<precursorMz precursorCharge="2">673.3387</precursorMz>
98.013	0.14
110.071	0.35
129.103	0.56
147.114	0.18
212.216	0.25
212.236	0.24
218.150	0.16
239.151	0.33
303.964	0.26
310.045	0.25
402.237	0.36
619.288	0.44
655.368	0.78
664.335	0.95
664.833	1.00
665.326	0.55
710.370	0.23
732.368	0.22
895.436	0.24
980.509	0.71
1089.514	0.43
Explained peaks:
- y1, 147.114
- y2, 218.150
- y4, 402.237
- y6, 619.288
- y7, 732.368
- y8, 895.436
- y10, 1089.514
- y1-H2O, 129.103
- b2-H2O, 239.151
- b6-NH3, 710.370
- precursor-H2O^2+, 664.335
- precursor-NH3^2+, 664.833
- imm(H), 110.071
Putative peptide: QKGHYIGC[Carbamidomethyl]PSAK (confident, 99%)
Monoisotopic mass: 1344.6609 Da | Precursor error: +1.5 ppm | Bond coverage: 7 of 11 | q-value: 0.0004 | Species: Mus musculus | Order taken from the database: Q1-K2, G3-H4, G7-C8, P9-S10

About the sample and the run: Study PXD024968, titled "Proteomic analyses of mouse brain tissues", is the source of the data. Biological source: Mus musculus. Cleavage enzyme: trypsin. The measurements used Q Exactive HF as the mass spectrometer and HCD for fragmentation.